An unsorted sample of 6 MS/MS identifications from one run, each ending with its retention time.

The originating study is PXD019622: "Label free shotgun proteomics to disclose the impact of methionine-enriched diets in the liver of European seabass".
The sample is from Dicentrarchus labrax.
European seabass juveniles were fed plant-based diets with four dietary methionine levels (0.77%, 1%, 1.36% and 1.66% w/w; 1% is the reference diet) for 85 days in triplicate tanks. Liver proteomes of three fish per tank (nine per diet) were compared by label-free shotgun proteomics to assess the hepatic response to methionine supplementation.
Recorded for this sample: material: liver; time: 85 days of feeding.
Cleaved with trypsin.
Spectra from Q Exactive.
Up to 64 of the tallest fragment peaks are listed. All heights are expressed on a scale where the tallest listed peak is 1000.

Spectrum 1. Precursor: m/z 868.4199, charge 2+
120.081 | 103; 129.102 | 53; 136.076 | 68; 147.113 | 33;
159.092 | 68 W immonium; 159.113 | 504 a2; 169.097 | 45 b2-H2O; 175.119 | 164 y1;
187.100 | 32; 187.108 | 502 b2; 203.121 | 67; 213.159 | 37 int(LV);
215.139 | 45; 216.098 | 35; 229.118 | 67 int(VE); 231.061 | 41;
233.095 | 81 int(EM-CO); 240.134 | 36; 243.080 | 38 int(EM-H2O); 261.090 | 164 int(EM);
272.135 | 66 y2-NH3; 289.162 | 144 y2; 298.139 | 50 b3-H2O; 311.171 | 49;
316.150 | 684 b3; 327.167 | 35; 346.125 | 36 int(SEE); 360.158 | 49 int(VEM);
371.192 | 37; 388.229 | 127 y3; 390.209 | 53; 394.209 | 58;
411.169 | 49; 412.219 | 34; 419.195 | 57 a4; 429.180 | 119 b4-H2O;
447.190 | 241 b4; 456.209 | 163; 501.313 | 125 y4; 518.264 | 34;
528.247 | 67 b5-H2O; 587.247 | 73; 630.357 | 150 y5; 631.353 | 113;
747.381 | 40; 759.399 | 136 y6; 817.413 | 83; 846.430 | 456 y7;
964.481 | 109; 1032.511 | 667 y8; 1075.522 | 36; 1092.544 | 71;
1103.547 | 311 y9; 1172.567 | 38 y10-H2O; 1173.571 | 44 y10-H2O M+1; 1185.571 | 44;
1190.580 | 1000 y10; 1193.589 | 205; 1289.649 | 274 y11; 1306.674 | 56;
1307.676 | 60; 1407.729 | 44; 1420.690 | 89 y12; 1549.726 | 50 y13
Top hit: SVEMVSAWSEELVNR
Probability correct: 99%
Recorded at 114.1 min

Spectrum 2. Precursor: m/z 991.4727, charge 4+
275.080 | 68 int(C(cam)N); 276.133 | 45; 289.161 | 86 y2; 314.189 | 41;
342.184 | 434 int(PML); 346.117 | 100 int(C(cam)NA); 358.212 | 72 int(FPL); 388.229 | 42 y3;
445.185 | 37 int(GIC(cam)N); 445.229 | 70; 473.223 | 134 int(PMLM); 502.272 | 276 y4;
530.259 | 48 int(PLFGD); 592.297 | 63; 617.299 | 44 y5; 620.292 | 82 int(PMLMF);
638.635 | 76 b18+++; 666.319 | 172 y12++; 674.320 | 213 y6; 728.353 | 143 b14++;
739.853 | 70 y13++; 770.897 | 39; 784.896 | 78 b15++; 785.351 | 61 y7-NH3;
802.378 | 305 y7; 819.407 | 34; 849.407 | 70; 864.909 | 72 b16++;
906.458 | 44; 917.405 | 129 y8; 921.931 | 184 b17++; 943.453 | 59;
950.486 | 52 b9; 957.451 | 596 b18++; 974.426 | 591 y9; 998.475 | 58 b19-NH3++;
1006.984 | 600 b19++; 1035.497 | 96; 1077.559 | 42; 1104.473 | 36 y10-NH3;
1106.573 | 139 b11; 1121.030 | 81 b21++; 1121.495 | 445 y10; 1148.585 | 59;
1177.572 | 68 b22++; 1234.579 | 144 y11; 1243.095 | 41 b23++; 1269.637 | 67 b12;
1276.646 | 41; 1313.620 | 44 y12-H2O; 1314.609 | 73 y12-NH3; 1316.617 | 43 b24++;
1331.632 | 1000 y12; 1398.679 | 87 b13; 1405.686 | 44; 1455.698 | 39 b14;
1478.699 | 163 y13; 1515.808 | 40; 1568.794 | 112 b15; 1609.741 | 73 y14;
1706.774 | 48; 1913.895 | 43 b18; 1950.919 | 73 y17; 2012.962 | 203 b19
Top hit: VFITHGGTHGVYEGIC(cam)NAVPMLMFPLFGDQGDNVNR
Probability correct: 99%
Recorded at 143.4 min

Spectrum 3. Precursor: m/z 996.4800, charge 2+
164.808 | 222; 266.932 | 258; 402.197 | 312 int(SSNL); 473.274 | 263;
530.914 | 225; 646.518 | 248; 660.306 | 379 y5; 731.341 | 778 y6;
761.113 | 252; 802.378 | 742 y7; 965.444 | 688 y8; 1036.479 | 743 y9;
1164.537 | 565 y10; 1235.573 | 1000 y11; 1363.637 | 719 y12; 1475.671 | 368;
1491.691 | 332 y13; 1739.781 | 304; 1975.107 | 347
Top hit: VSSNLQQAQAYAANENQR
Probability correct: 99%
Recorded at 45.9 min

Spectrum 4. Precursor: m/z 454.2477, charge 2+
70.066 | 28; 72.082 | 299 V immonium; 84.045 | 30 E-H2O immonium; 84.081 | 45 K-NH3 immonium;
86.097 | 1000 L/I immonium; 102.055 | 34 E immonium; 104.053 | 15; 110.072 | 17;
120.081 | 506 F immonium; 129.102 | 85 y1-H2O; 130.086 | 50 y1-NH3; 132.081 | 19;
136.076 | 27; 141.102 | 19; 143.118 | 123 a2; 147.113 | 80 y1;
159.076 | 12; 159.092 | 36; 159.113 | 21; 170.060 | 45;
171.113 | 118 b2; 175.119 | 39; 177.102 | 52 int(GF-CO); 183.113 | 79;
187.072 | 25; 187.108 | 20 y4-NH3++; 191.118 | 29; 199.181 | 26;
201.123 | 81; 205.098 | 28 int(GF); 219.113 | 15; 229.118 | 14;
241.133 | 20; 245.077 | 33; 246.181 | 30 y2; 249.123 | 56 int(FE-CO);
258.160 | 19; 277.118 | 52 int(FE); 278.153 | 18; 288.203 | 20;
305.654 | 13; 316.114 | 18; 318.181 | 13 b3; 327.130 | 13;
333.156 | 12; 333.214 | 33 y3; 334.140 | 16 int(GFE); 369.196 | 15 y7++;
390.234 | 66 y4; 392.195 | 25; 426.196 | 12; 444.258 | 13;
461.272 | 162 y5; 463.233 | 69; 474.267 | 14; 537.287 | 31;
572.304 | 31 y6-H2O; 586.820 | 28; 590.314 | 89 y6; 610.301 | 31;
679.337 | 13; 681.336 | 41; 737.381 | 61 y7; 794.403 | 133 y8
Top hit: LGFEAGSVK
Probability correct: 99%
Recorded at 44.3 min

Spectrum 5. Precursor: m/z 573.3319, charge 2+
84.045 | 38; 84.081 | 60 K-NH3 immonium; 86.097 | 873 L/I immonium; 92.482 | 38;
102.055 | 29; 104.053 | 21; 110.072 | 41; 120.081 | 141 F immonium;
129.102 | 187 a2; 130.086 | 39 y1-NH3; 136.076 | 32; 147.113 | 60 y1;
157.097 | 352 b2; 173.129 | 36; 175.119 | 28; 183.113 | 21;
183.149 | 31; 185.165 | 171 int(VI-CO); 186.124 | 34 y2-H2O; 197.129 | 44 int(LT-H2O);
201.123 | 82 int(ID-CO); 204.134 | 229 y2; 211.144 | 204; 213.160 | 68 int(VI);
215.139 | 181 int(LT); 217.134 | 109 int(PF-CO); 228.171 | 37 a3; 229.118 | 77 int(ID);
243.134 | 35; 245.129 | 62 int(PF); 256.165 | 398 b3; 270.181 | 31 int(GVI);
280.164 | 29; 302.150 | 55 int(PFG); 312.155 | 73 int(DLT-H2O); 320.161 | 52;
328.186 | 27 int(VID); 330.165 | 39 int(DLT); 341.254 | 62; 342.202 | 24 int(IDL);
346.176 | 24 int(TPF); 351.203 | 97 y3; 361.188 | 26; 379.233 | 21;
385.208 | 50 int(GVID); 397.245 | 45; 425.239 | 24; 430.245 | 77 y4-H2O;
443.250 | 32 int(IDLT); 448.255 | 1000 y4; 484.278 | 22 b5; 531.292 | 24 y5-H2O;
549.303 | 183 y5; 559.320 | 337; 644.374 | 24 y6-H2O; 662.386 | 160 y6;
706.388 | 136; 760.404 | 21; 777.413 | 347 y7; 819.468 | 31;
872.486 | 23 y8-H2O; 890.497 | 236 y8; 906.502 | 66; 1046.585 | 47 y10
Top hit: VGVIDLTPFGK
Probability correct: 99%
Recorded at 113.3 min

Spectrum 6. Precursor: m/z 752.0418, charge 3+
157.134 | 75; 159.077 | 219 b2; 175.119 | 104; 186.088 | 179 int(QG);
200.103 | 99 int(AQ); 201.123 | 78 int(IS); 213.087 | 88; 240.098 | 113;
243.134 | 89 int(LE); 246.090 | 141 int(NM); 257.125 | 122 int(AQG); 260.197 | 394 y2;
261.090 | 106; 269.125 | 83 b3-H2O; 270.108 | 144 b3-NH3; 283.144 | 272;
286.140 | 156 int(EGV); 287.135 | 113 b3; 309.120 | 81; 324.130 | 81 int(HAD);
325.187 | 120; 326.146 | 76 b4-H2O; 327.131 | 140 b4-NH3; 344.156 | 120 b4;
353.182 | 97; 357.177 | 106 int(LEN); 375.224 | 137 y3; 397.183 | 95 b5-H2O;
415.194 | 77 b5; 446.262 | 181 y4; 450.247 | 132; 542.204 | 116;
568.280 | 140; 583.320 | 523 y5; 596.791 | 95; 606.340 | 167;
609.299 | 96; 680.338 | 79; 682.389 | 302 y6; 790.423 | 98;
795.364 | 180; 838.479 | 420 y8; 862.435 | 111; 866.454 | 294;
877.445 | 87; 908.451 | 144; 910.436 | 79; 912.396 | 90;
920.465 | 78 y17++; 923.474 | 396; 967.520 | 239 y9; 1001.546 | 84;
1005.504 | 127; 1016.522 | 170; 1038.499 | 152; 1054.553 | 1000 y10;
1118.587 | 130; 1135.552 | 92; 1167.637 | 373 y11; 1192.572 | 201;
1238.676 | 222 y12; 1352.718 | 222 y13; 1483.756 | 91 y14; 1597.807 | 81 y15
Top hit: SAQGALENMNAISEGVVHADLK
Probability correct: 99%
Recorded at 100.5 min